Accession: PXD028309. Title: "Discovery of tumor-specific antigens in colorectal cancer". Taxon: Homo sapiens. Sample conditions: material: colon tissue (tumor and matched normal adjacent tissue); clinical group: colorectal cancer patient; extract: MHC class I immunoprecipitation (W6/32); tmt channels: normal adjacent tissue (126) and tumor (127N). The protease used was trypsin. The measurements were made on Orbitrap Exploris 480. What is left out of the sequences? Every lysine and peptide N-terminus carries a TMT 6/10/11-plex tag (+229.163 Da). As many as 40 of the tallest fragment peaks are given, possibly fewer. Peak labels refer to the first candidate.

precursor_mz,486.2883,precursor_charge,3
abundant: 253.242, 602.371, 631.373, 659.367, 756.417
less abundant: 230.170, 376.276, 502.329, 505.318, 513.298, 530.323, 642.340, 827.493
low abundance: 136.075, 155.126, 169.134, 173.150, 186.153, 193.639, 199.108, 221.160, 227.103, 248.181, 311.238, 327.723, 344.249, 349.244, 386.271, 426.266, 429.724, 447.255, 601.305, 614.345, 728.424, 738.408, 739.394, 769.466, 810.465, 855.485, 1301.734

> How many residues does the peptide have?
The peptide is 9 residues long.

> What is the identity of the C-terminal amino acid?
K, that is, lysine.

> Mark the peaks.
376.276 = y1 +K | 505.318 = y2 +E | 602.371 = y3 +P | 386.271 = b1 +R | 193.639 = b1^2 | 530.323 = b3 +GS | 659.367 = b4 +E | 756.417 = b5 +P | 855.485 = b6 +V | 426.266 = b2-NH3 | 513.298 = b3-NH3 | 642.340 = b4-NH3 | 738.408 = b5-H2O | 739.394 = b5-NH3 | 502.329 = a3 | 631.373 = a4 | 728.424 = a5 | 827.493 = a6 | 199.108 = internal-EP-CO | 227.103 = internal-EP | 230.170 = tag ion

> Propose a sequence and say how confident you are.
RGSEPVPEK
Match confidence: secure, 99%
Close rivals: none

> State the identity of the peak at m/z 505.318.
The peak at m/z 505.318 belongs to y2, i.e. the last 2 residues (EK), charge 1+.